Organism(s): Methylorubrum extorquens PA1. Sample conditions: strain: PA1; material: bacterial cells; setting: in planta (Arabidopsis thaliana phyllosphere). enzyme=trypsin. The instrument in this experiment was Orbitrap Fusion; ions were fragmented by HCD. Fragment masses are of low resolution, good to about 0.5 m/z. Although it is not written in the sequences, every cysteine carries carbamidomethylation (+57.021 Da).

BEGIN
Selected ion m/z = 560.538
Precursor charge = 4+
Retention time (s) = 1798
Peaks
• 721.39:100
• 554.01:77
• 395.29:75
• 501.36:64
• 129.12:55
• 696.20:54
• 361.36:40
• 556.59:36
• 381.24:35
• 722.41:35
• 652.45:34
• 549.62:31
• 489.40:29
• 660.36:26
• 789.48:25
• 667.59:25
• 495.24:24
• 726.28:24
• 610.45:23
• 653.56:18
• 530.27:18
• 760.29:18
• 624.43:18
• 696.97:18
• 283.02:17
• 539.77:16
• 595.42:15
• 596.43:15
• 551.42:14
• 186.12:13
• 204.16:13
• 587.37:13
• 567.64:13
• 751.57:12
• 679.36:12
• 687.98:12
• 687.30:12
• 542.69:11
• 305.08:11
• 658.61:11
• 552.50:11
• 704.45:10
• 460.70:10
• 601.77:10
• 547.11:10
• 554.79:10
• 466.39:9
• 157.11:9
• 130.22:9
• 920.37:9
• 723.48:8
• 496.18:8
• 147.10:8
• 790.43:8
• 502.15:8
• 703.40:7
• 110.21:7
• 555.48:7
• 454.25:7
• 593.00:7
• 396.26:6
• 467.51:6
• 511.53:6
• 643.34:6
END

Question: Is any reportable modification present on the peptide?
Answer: The answer is no.

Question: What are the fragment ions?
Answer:
mz,ion
110.21,Imm-H
129.12,a1 or y1-18
147.10,y1
186.12,y2-18
204.16,y2
305.08,y3
361.36,y7^2+
395.29,b7^2+
460.70,b8^2+
466.39,b4
489.40,b9^2+
530.27,y15^3+
554.01,b10^2+
567.64,y11^2+
595.42,b5
610.45,b11^2+
624.43,y6
652.45,b6
653.56,b6 13C
658.61,b12-18^2+
660.36,y13^2+
667.59,b12^2+
696.20,b13^2+
703.40,y7-18
704.45,y7-17
721.39,y7
722.41,y7 13C
726.28,y14^2+
760.29,b14^2+
789.48,b7
790.43,b7 13C
920.37,b8

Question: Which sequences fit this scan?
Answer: RPVIEGHMGELNGKPSTMTGK
Conf.: 99%
Could also be: n/a

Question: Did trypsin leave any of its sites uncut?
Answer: There are none.

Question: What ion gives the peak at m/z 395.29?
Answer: The peak at m/z 395.29 is b7^2+: the first 7 residues (RPVIEGH), charge 2+.

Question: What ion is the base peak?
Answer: m/z 721.39 is assigned as y7, that is, the last 7 residues (PSTMTGK), charge 1+.

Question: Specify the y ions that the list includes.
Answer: y1, y2, y3, y6, y7, y11, y13, y14 and y15.